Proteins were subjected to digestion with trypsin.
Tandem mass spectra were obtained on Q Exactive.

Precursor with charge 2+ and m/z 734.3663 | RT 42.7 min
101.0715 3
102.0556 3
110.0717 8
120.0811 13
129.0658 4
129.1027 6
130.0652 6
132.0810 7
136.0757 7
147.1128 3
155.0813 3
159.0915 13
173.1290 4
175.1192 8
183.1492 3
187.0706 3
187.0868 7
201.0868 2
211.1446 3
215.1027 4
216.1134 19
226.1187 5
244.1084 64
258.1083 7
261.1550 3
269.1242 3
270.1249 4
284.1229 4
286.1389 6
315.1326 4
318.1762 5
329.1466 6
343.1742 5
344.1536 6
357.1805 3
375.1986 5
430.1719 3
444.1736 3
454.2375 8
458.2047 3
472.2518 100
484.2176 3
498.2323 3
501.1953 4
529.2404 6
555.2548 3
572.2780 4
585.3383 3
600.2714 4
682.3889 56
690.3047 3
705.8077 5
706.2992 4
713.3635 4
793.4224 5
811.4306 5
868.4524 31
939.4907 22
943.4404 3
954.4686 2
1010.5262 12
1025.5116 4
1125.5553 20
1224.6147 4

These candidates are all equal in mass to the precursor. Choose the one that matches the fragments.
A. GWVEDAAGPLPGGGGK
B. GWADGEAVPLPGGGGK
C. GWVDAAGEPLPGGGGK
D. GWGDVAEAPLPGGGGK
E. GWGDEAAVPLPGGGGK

Answer: C (GWVDAAGEPLPGGGGK).

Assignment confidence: firm, 99%
Fragment assignments: 101.0715 -> int AG-CO; 102.0556 -> immonium E; 129.0658 -> int AG; 129.1027 -> y1-H2O; 147.1128 -> y1; 155.0813 -> int PG; 159.0915 -> immonium W; 183.1492 -> int PL-CO; 187.0706 -> int DA; 211.1446 -> int PL; 215.1027 -> int VD; 216.1134 -> a2; 244.1084 -> b2; 258.1083 -> int DAA; 261.1550 -> y3; 269.1242 -> int PGGG; 284.1229 -> int GEP; 286.1389 -> int VDA; 315.1326 -> int DAAG; 318.1762 -> y4; 329.1466 -> int AAGE; 343.1742 -> b3; 375.1986 -> y5; 458.2047 -> b4; 472.2518 -> y6; 529.2404 -> b5; 585.3383 -> y7; 600.2714 -> b6; 682.3889 -> y8; 793.4224 -> y9-H2O; 811.4306 -> y9; 868.4524 -> y10; 939.4907 -> y11; 1010.5262 -> y12; 1125.5553 -> y13; 1224.6147 -> y14